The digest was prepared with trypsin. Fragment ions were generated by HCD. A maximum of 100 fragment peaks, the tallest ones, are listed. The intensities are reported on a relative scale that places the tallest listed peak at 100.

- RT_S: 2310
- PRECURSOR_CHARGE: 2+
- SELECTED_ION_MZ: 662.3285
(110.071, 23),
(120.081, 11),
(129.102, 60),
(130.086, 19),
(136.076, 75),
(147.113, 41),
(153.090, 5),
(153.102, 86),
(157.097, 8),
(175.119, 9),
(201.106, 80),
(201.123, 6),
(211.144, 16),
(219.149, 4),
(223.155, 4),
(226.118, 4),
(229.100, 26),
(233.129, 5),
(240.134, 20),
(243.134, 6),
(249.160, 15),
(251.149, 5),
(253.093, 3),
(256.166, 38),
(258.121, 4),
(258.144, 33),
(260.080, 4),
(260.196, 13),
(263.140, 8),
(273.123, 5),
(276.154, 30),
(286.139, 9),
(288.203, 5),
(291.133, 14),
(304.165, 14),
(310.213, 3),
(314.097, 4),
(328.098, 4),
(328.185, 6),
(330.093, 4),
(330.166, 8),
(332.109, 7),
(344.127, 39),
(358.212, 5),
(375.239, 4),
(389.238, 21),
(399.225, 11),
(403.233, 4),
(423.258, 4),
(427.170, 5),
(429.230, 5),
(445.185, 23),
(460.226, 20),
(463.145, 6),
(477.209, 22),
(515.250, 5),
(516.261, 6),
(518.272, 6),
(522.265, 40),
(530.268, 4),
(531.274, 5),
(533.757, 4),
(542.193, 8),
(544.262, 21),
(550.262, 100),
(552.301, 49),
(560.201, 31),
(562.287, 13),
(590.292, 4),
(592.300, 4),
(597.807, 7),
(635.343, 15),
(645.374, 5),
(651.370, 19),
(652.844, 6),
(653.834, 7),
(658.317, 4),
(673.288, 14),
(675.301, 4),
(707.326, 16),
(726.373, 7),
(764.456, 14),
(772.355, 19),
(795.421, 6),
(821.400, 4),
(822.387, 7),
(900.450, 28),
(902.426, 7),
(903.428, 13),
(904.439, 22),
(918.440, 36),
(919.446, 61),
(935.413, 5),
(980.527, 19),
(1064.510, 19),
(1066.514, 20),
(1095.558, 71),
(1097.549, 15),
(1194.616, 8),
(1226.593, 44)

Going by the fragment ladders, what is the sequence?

Charge 2+ and m/z 662.3285 put the neutral mass of the precursor at 1322.642 Da.

Beginning at water plus a proton (19.018), read the y ions from the C-terminus:
y1 147.113: +128.095 = K
y2 276.154: +129.041 = E
y3 389.238: +113.084 = L/I
y4 552.301: +163.063 = Y
y5 651.370: +99.069 = V
y6 764.456: +113.086 = L/I
y8 980.527: +216.071 = tentatively D + T, or E + S, order unknown
y9 1095.558: +115.031 = D
y10 1226.593: +131.035 = M
The last y ion falls 97.06 short of MH+, which corresponds to P

Reading from the N-terminal end, the b series starts at a proton (1.007):
b2 229.100: +228.093 = tentatively D + L/I, or E + V, or M + P, or N + N, order unknown
b3 344.127: +115.027 = D
b5 560.201: +216.074 = tentatively D + T, or E + S, order unknown
b6 673.288: +113.087 = L/I
b7 772.355: +99.067 = V
b8 935.413: +163.058 = Y
Step from the final b ion to the whole peptide (MH+ - H2O): 370.23 = a gap, left open

Putting the steps together: PMD[216.074]LVYLEK. This is not a full sequence. Any L could be I.

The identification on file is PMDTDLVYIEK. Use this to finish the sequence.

- TD: calculated 216.075, observed 216.074
Total: 1322.643 Da calculated, 1322.642 Da from the precursor.

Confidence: 0.99
Peak labels: 129.102 y1-H2O, 130.086 y1-NH3, 136.076 immonium Y, 147.113 y1, 201.106 a2, 229.100 b2, 258.144 y2-H2O, 276.154 y2, 314.097 int(DTD-H2O), 328.185 int(DLV), 330.166 int(TDL), 332.109 int(DTD), 344.127 b3, 389.238 y3, 429.230 int(TDLV), 542.193 b5-H2O, 552.301 y4, 560.201 b5, 651.370 y5, 673.288 b6, 764.456 y6, 772.355 b7, 935.413 b8, 980.527 y8, 1095.558 y9, 1226.593 y10